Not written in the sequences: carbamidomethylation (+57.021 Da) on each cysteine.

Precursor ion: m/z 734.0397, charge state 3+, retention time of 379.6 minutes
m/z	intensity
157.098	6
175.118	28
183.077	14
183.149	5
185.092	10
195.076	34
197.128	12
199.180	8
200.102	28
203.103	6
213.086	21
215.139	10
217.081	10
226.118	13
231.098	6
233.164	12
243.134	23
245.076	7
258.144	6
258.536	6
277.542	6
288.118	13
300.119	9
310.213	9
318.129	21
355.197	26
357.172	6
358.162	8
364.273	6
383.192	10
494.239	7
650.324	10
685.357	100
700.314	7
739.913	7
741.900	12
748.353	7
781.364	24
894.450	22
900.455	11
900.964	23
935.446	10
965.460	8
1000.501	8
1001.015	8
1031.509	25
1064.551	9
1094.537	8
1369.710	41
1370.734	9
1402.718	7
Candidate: ETGLSETLPQLHIMGVGFDR (almost certain)
Mods: none; Calculated monoisotopic mass: 2199.0994 Da; Matched intensity: 62%; Bond coverage: 11 of 19; Protein match: Hypoxia up-regulated protein 1 (TRIADDRAFT_33578, B3SCT3); Residues: 220-239; Measured neutral mass: 2199.097 Da; Order not shown by the fragments: E1-T2, S5-T7, P9-L11, G15-V16, G17-D19
Fragment matches:
mz,ion
157.098,internal-GV
175.118,y1
197.128,internal-TL-H2O
203.103,a2
213.086,b2-H2O
215.139,internal-TL
217.081,internal-SE
226.118,internal-PQ
231.098,b2
258.144,internal-GLS
288.118,b3
300.119,internal-SET-H2O
318.129,internal-SET
383.192,b4-H2O
494.239,y4
650.324,y6
685.357,y12²⁺
700.314,b7-H2O
741.900,y13²⁺
781.364,y7
894.450,y8
900.455,y16²⁺
900.964,y16²⁺ isotope
1031.509,y9
1369.710,y12
1402.718,b13-NH3

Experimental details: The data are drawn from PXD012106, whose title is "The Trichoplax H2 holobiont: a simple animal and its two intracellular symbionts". Sample from Trichoplax sp. H2. The sample: material: whole animals. Proteins were cut into peptides with trypsin. MS instrument: Q Exactive | fragmentation: HCD.